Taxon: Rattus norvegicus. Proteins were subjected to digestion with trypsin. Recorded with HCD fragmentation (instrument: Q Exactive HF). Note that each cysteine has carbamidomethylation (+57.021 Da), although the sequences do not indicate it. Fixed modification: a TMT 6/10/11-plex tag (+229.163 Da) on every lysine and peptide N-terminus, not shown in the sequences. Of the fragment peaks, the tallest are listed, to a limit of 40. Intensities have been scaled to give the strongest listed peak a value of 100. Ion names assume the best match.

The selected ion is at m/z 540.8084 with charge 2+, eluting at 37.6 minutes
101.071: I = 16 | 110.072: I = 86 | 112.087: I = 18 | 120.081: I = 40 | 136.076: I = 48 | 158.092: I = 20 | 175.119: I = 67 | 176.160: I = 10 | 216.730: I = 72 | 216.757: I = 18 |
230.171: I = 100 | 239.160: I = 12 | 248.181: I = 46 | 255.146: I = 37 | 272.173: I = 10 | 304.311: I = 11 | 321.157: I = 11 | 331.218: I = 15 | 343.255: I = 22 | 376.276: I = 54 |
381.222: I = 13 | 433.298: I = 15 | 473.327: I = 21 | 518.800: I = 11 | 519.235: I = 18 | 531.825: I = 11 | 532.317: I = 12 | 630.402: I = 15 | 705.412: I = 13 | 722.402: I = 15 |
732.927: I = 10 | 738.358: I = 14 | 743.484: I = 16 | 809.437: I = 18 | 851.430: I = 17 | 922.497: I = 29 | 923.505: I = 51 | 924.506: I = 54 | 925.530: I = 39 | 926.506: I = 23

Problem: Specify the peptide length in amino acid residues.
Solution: 7 residues.

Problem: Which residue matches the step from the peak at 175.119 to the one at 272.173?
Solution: Subtraction gives 97.054, which matches the residue mass of proline (P) (97.053).

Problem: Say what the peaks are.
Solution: 175.119 -> y1, 272.173 -> y2, 738.358 -> y6, 343.255 -> b1, 722.402 -> b4, 809.437 -> b5, 158.092 -> y1-NH3, 255.146 -> y2-NH3, 112.087 -> Imm-R-NH3, 120.081 -> Imm-F, 230.171 -> intact tag

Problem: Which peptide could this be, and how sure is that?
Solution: LMFTSPR (prob. 98%)